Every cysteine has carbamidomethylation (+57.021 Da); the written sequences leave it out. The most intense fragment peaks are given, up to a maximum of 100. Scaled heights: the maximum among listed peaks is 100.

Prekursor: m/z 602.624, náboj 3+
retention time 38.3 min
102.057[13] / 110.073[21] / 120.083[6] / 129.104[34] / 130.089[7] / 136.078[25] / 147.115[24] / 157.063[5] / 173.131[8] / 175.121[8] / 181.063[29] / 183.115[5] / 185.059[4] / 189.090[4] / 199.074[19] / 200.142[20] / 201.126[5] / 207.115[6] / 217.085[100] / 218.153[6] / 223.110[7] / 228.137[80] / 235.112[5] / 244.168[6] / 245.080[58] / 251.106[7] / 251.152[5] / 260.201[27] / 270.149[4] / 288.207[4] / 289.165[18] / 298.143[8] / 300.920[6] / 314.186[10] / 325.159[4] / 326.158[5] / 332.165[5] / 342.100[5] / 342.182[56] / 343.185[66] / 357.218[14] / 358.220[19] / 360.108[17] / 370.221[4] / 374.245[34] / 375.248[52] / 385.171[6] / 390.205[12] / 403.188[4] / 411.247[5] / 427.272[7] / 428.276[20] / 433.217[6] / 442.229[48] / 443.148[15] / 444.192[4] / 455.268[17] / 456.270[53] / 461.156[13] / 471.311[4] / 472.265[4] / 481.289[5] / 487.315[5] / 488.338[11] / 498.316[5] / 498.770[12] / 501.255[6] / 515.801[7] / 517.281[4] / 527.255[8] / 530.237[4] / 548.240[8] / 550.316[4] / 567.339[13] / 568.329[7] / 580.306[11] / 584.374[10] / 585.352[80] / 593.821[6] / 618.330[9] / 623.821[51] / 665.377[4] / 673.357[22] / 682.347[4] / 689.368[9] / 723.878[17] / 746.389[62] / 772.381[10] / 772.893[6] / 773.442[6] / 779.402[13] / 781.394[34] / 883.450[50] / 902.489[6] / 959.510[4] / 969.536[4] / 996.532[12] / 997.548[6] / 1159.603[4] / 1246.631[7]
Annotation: 175.121 is y1, 289.165 is y2, 517.281 is y4, 618.330 is y5, 689.368 is y6, 746.389 is y7, 883.450 is y8, 442.229 is y8^2, 996.532 is y9, 498.770 is y9^2, 1159.603 is y10, 580.306 is y10^2, 1246.631 is y11, 623.821 is y11^2, 673.357 is y12^2, 723.878 is y13^2, 781.394 is y14^2, 245.080 is b2, 360.108 is b3, 461.156 is b4, 772.381 is y14-18^2, 342.100 is b3-18, 443.148 is b4-18, 217.085 is a2, 403.188 is int. DTVS, 501.255 is int. SYIH, 102.057 is E immonium, 110.073 is H immonium, 136.078 is Y immonium
Top hit: DEDTVSYIHGATVENR [almost certain, 99%]
Mods: none
Formula: C75H116N22O30
Theoretical neutral mass: 1804.8228 Da
Backbone bonds with an ion: 13 of 15
From protein: EbsA family protein (RAK27_17725, A0AAW9KED2)

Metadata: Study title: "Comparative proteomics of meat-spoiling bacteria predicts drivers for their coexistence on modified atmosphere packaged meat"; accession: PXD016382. Proteins were subjected to digestion with trypsin. MS2 spectra: HCD, acquired on Q Exactive HF-X.